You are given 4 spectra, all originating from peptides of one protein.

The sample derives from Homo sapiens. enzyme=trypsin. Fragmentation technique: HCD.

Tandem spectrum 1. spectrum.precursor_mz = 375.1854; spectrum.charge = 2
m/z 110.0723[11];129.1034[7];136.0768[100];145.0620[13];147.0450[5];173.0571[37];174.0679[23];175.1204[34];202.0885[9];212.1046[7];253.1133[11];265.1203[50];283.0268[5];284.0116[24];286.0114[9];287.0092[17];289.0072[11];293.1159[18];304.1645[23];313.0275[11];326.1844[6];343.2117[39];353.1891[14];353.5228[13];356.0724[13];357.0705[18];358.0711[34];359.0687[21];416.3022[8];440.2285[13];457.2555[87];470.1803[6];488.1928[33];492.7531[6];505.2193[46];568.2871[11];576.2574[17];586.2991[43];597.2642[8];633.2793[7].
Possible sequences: {"YENPAR": "95%"}
Fragment ions: 136.08 [immonium Y]; 175.12 [y1+]; 212.10 [internal NP]; 265.12 [a2+]; 293.12 [b2+]; 326.18 [y3-NH3+]; 343.21 [y3+]; 440.23 [y4-NH3+]; 457.26 [y4+]; 568.29 [y5-H2O+]; 586.30 [y5+]

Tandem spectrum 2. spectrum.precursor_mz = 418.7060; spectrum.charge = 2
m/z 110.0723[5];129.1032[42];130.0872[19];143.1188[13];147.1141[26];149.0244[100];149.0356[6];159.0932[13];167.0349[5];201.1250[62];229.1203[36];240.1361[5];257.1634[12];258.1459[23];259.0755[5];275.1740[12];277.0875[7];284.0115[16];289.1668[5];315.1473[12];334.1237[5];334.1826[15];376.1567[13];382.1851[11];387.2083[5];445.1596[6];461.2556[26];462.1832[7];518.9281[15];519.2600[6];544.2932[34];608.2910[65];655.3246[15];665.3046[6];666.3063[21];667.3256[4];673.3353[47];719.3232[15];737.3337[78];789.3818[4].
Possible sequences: {"VEM(ox)WQK": "99%"}
Fragment ions: 129.10 [y1-H2O+]; 130.09 [y1-NH3+]; 147.11 [y1+]; 159.09 [immonium W]; 201.13 [a2+]; 229.12 [b2+]; 257.16 [y2-H2O+]; 258.15 [y2-NH3+]; 259.08 [internal EM(ox)-H2O]; 275.17 [y2+]; 277.09 [internal EM(ox)]; 315.15 [internal WQ]; 334.12 [internal M(ox)W]; 376.16 [b3+]; 461.26 [y3+]; 462.18 [internal M(ox)WQ]; 544.29 [y4-CH4SO+]; 608.29 [y4+]; 673.34 [y5-CH4SO+]; 719.32 [y5-H2O+]; 737.33 [y5+]

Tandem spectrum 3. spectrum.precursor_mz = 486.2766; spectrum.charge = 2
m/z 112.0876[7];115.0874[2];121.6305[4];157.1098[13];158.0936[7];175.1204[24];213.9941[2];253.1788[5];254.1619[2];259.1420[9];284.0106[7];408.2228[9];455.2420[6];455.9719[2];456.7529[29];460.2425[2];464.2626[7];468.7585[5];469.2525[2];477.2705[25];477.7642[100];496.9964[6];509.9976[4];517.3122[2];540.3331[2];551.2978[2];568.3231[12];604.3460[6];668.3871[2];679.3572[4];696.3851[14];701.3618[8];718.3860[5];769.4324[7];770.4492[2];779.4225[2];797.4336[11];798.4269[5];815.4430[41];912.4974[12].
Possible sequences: {"RPNSIQTR": "99%"}
Fragment ions: 112.09 [immonium R-NH3]; 157.11 [y1-H2O+]; 158.09 [y1-NH3+]; 175.12 [y1+]; 254.16 [b2+]; 259.14 [y2-NH3+]; 408.22 [y7++]; 455.24 [b4+]; 477.27 [precursor-H2O++]; 477.76 [precursor-NH3++]; 517.31 [y4+]; 540.33 [a5+]; 551.30 [b5-NH3+]; 568.32 [b5+]; 604.35 [y5+]; 668.39 [a6+]; 679.36 [b6-NH3+]; 696.39 [b6+]; 701.36 [y6-NH3+]; 718.39 [y6+]; 769.43 [a7+]; 779.42 [b7-H2O+]; 797.43 [b7+]; 815.44 [y7+]

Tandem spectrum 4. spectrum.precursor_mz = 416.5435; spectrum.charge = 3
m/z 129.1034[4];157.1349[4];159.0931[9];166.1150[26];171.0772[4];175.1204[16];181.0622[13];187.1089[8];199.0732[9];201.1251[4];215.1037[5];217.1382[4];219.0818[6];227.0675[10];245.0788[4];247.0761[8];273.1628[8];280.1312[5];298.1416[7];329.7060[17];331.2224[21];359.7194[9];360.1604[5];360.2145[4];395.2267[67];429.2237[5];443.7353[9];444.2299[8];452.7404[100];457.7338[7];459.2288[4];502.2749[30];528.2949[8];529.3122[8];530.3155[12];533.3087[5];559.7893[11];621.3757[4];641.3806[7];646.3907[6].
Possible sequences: {"EDVDMLVDRR": "99%"}
Fragment ions: 166.12 [y2++]; 175.12 [y1+]; 187.11 [internal DV-CO]; 215.10 [internal DV]; 219.08 [internal DM-CO]; 227.07 [b2-H2O+]; 245.08 [b2+]; 247.08 [internal DM]; 273.16 [y4++]; 329.71 [y5++]; 331.22 [y2+]; 360.16 [internal DML]; 395.23 [y6++]; 429.22 [y3-NH3+]; 443.74 [y7-H2O++]; 444.23 [y7-NH3++]; 452.74 [y7++]; 459.23 [internal VDML]; 502.27 [y8++]; 528.29 [y4-NH3+]; 559.79 [y9++]; 641.38 [y5-NH3+]

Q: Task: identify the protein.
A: Protein tyrosine phosphatase domain-containing protein 1 (PTPDC1, A2A3K4).

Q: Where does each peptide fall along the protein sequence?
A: YENPAR (65-70), RPNSIQTR (224-231), VEMWQK (613-618), EDVDMLVDRR (658-667).

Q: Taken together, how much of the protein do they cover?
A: The coverage comes to 30 of 754 residues, or 4%.